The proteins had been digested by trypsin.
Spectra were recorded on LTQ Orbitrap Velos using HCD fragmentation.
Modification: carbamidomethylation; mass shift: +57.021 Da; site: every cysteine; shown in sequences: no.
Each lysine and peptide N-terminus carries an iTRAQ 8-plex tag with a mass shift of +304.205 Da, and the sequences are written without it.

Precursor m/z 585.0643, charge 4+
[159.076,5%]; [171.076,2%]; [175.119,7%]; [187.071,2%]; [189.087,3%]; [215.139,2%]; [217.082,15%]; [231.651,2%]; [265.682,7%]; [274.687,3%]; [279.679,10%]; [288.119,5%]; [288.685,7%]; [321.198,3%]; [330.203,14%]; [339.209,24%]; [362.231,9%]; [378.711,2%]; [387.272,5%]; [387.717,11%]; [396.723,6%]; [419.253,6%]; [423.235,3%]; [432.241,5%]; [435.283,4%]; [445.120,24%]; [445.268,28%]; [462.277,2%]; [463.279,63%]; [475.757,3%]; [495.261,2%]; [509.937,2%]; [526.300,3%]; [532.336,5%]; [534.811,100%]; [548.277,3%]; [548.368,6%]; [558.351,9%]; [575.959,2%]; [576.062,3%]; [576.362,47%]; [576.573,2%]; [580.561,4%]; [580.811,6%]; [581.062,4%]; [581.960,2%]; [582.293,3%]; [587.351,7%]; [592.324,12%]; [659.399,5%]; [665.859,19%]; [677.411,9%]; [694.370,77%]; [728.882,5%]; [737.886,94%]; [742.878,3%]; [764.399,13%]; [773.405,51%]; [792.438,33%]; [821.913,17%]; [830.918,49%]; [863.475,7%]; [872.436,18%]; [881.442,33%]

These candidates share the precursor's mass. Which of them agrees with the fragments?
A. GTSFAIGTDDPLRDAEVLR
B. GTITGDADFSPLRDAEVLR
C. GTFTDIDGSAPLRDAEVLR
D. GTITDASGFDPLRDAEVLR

The answer is D. Compare the matched b and y ions: 8 for A, 10 for B, 6 for C and 17 for D.

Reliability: 0.99
Fragment ions: 534.81 (y9++) | 737.89 (y13++) | 694.37 (y12++) | 463.28 (b2) | 773.41 (y14++) | 830.92 (y15++) | 576.36 (b3) | 792.44 (b5) | 881.44 (y16++) | 445.27 (b2-H2O) | 665.86 (y11++) | 872.44 (y16-H2O++) | 821.91 (y15-H2O++) | 217.08 (int. TD) | 764.40 (y14-H2O++) | 592.32 (y10++) | 558.35 (b3-H2O) | 362.23 (b1) | 677.41 (b4) | 587.35 (y5) | 863.48 (b6) | 175.12 (y1) | 548.37 (a3) | 580.81 (p-NH3++++) | 159.08 (int. AS) | 728.88 (y13-H2O++) | 659.40 (b4-H2O) | 387.27 (y3) | 288.12 (int. TDA) | 581.06 (p-NH3++++ isotope) | 580.56 (p-H2O++++) | 435.28 (a2) | 189.09 (int. TD-CO) | 526.30 (y9-NH3++) | 215.14 (int. TI) | 187.07 (int. DA)